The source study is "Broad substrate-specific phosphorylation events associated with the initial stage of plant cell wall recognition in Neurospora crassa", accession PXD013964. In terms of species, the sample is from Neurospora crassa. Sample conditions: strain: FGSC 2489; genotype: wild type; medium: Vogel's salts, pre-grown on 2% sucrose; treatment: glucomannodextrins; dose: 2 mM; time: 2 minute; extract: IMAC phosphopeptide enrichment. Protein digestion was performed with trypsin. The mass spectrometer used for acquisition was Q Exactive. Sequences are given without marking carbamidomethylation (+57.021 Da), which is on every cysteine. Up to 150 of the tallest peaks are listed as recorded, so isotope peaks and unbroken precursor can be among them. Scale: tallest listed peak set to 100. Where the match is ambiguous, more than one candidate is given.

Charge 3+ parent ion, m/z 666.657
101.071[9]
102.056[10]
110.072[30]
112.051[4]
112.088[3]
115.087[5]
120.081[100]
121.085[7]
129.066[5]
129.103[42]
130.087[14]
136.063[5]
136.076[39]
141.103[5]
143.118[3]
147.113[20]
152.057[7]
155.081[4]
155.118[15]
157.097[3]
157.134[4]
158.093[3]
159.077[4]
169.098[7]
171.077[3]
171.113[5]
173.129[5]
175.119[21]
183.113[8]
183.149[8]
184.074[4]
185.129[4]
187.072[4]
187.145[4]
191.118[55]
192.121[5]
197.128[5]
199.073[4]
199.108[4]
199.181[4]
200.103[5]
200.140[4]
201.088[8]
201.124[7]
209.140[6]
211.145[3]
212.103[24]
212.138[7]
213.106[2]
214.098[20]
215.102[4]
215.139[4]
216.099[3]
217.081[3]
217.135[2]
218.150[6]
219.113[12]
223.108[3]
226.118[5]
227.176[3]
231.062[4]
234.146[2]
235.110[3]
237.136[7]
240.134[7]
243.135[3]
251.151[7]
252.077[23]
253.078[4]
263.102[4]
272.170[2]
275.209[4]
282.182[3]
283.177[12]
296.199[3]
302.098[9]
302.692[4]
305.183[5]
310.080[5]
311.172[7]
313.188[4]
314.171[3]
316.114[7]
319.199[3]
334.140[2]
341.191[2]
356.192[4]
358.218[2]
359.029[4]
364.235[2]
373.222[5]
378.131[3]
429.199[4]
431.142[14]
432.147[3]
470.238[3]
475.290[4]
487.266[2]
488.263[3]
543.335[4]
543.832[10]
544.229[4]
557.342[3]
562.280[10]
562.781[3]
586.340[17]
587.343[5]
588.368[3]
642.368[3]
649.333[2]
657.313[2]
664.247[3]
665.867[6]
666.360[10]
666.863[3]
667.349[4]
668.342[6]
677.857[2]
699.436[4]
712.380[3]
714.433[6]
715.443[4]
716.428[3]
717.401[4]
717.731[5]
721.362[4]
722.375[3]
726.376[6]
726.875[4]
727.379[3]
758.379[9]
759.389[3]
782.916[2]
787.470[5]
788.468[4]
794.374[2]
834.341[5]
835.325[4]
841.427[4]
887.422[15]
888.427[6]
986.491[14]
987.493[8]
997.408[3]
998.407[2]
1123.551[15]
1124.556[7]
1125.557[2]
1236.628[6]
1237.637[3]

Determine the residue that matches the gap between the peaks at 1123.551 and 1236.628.
A difference of 113.077 is observed; it matches leucine or isoleucine (L/I), residue mass 113.084.

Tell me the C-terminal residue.
The residue is arginine (R).

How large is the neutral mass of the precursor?
With 1.00728 as the proton mass, (m/z − 1.00728) × 3 = 1996.949 Da.

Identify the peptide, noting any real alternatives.
AFDDAEIIHVEGDVNPTR (prob. 99%)

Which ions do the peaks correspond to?
120.081: imm. F, 191.118: a2, 110.072: imm. H, 175.119: y1, 887.422: y8, 1123.551: y10, 431.142: int. DDAE, 986.491: y9, 219.113: b2, 562.280: y10++, 102.056: imm. E, 302.098: int. DDA, 758.379: y7, 987.493: y9 isotope, 1124.556: y10 isotope, 121.085: imm. F isotope, 311.172: int. VNP, 316.114: int. DAE, 888.427: y8 isotope, 1236.628: y11, 192.121: a2 isotope, 373.222: y3, 356.192: y3-NH3, 429.199: int. DAEI, 112.088: imm. R-NH3, 158.093: y1-NH3, 562.781: y10++ isotope, 314.171: int. AEI, 1237.637: y11 isotope, 759.389: y7 isotope, 378.131: int. FDD, 432.147: int. DDAE isotope, 470.238: y4-NH3, 487.266: y4, 334.140: b3, 364.235: int. IIH, 1125.557: y10 2nd isotope

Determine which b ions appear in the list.
b2 and b3.

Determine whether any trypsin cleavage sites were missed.
Zero.

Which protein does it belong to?
Obg-like ATPase 1 (NCU02044, Q7SF34), residues 125 to 142.

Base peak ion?
Ion imm. F is the peak at m/z 120.081: the immonium ion of phenylalanine.